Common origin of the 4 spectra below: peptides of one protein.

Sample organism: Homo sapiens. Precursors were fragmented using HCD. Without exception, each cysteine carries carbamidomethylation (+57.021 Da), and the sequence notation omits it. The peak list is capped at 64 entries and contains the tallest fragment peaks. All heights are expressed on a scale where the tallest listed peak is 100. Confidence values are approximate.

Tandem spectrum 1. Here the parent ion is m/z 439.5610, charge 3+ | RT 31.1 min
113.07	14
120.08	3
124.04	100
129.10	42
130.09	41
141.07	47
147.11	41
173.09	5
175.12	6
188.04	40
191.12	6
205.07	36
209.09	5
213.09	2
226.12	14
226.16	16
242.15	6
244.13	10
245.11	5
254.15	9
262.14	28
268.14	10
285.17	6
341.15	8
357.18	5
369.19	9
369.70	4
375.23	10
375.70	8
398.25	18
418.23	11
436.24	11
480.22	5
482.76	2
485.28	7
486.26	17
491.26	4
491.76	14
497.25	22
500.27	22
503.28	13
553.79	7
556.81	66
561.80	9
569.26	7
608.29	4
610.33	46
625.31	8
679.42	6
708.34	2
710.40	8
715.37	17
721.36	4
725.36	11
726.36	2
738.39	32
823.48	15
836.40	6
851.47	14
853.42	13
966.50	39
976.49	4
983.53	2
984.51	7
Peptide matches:
* GM[+15.9949]LQRPDQLDK (confidence 0.99)
Fragment annotation:
* 129.10 = y1-18
* 130.09 = y1-17
* 141.07 = b2-64
* 147.11 = y1
* 205.07 = b2
* 244.13 = y2-18
* 245.11 = y2-17
* 254.15 = b3-64
* 262.14 = y2
* 341.15 = PDQ internal
* 357.18 = DQL internal
* 369.19 = RPD internal
* 375.23 = y3
* 398.25 = LQR internal
* 418.23 = prec-64^3
* 436.24 = y7^2
* 485.28 = y4-18
* 486.26 = y4-17
* 491.26 = y8-18^2
* 491.76 = y8-17^2
* 497.25 = QRPD internal
* 500.27 = y8^2
* 503.28 = y4
* 556.81 = y9^2
* 569.26 = PDQLD internal
* 715.37 = y6

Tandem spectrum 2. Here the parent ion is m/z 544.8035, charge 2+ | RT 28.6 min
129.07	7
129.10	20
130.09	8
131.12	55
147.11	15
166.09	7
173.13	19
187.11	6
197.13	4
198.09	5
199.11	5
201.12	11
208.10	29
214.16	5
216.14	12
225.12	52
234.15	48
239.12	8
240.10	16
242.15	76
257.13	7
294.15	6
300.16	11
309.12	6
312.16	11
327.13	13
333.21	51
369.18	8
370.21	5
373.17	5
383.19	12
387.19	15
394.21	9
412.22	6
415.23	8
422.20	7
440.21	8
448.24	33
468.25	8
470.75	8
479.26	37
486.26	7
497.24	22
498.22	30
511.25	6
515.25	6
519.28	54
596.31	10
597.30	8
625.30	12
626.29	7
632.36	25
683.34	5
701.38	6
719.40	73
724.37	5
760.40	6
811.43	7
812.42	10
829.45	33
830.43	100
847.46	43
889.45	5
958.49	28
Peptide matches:
* IQQSLADVSK (confidence 0.99)
Fragment annotation:
* 129.10 = y1-18
* 130.09 = y1-17
* 147.11 = y1
* 173.13 = SL-28 internal
* 187.11 = VS internal
* 201.12 = SL internal
* 214.16 = a2
* 216.14 = y2-18
* 225.12 = b2-17
* 234.15 = y2
* 242.15 = b2
* 257.13 = QQ internal
* 300.16 = LAD internal
* 333.21 = y3
* 370.21 = b3
* 373.17 = ADVS internal
* 387.19 = SLAD internal
* 415.23 = y8-18^2
* 448.24 = y4
* 479.26 = y9-18^2
* 519.28 = y5
* 632.36 = y6
* 719.40 = y7
* 829.45 = y8-18
* 830.43 = y8-17
* 847.46 = y8
* 958.49 = y9-17

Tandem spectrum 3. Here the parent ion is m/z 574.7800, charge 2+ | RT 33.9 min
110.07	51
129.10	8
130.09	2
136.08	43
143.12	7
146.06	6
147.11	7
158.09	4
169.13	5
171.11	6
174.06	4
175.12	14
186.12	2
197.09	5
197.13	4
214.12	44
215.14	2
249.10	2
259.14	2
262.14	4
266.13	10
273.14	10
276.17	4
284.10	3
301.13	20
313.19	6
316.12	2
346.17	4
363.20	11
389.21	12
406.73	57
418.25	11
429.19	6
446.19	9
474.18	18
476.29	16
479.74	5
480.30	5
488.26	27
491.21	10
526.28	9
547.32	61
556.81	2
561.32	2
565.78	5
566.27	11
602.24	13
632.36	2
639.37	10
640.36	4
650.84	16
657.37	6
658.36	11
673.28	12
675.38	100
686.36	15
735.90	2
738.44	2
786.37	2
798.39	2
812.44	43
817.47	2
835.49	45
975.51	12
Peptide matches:
* [+42.0106]-MYHQALSTR (confidence 0.90)
Fragment annotation:
* 110.07 = H immonium
* 136.08 = Y immonium
* 146.06 = a1
* 158.09 = y1-17
* 174.06 = b1
* 175.12 = y1
* 259.14 = y2-17
* 266.13 = HQ internal
* 273.14 = YH-28 internal
* 276.17 = y2
* 301.13 = YH internal
* 313.19 = QAL internal
* 346.17 = y3-17
* 363.20 = y3
* 406.73 = y7^2
* 429.19 = YHQ internal
* 446.19 = a3
* 474.18 = b3
* 476.29 = y4
* 479.74 = y8-17^2
* 488.26 = y8^2
* 547.32 = y5
* 565.78 = prec-18^2
* 566.27 = prec-17^2
* 602.24 = b4
* 657.37 = y6-18
* 658.36 = y6-17
* 673.28 = b5
* 675.38 = y6
* 786.37 = b6
* 812.44 = y7
* 975.51 = y8

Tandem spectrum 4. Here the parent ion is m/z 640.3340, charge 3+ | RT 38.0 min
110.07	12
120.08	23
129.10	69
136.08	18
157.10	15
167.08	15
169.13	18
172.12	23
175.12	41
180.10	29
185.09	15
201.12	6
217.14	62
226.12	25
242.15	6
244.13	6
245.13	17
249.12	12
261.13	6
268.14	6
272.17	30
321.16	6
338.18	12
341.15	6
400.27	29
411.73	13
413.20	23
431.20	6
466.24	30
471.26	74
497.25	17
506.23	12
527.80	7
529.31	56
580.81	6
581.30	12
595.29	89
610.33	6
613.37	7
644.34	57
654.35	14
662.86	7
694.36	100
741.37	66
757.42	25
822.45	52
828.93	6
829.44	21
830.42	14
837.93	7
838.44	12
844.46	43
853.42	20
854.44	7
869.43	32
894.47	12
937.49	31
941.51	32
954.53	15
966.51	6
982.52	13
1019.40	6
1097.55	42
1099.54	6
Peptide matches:
* MLQRPDQLDKVEQYR (confidence 0.99)
Fragment annotation:
* 136.08 = Y immonium
* 175.12 = y1
* 217.14 = a2
* 242.15 = LQ internal
* 244.13 = DK internal
* 245.13 = b2
* 321.16 = y2-17
* 338.18 = y2
* 341.15 = PDQ internal
* 411.73 = y6^2
* 466.24 = y3
* 497.25 = QRPD internal
* 580.81 = y9-18^2
* 581.30 = y9-17^2
* 595.29 = y4
* 654.35 = b11-17^2
* 662.86 = b11^2
* 694.36 = y5
* 741.37 = b6
* 822.45 = y6
* 828.93 = y13-18^2
* 837.93 = y13^2
* 838.44 = y13^2 M+1
* 869.43 = b7
* 894.47 = y14^2
* 937.49 = y7
* 954.53 = a8
* 982.52 = b8
* 1097.55 = b9

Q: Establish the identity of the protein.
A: Exocyst complex component 3 (EXOC3, O60645).

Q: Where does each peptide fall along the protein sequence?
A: GMLQRPDQLDK (18-28), MLQRPDQLDKVEQYR (19-33), IQQSLADVSK (75-84), MYHQALSTR (314-322).

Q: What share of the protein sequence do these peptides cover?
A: Coverage: 35 of 745 residues, 5%.